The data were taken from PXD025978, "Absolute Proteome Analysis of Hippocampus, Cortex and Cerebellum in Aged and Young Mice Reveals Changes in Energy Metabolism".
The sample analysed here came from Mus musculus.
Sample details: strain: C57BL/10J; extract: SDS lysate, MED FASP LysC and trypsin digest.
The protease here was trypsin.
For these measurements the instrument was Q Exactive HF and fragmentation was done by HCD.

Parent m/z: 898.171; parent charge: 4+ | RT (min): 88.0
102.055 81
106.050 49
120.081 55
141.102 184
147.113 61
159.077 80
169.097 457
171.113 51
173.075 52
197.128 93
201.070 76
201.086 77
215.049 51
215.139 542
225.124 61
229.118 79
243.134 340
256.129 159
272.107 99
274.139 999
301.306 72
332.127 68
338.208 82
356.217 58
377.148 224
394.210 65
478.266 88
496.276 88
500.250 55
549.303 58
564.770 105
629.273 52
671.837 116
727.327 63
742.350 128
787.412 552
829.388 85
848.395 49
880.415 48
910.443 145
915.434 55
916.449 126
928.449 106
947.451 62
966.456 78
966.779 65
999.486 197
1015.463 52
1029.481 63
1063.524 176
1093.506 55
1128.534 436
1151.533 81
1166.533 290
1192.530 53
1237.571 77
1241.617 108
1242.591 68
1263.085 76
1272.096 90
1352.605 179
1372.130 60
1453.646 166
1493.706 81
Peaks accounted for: y1 +S (106.05), y3 +PA (274.14), y4 +C (377.15), b2 +EI (243.13), b3 +L (356.22), b24++ (1272.10), b24+++ (848.40), y2-H2O (159.08), y3-H2O (256.13), y21-NH3++ (1093.51), b2-H2O (225.12), b3-H2O (338.21), b5-H2O (496.28), b24-H2O++ (1263.09), a1 (102.06), a2 (215.14), internal CPA (272.11), internal VEC (332.13)
Candidate sequences:
* EILGTAQSVGCNVDGRHPHDIIDDINSGAVECPAS (prob. 0.60)